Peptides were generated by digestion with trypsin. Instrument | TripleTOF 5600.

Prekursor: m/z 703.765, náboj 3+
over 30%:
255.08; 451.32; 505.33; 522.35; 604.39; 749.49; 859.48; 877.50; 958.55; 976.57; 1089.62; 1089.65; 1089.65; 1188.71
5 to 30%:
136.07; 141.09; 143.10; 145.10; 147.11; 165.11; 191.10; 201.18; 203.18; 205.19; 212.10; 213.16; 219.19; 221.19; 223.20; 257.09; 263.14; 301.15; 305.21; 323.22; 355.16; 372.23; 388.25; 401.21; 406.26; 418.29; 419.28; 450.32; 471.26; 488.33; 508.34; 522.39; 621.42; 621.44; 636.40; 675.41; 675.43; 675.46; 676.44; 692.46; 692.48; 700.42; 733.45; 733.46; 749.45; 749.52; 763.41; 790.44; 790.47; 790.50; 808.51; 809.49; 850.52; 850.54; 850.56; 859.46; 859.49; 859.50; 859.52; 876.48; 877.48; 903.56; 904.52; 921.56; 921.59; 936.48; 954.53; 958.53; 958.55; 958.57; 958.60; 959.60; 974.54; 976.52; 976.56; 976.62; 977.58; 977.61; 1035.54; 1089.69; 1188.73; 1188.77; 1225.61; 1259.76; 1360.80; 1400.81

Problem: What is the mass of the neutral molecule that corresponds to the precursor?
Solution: 2108.273 Da, found by subtracting 1.00728 from the m/z and multiplying the difference by 3.

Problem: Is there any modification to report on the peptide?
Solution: The answer is yes: an iTRAQ 8-plex tag on the N-terminus and an iTRAQ 8-plex tag on K16.

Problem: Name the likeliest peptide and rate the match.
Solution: (itraq8)-TVVADSVIVATGAVAK(itraq8)
Match confidence: 99%

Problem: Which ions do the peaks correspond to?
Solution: ATGA internal = 301.15, b1 = 406.26, y1 = 451.32, b2 = 505.33, y2 = 522.35, b3 = 604.39, y3 = 621.42, b4 = 675.43, y4 = 692.46, y5 = 749.49, b5 = 790.47, y6 = 850.54, b6-H2O = 859.48, b6 = 877.50, y7-H2O = 903.56, y7 = 921.56, b7-H2O = 958.55, b7 = 976.57, b8 = 1089.65, b9 = 1188.71, b10 = 1259.76, b11 = 1360.80

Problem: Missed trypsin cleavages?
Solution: Missed cleavages: none.

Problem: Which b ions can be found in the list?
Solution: b1, b2, b3, b4, b5, b6, b7, b8, b9, b10 and b11.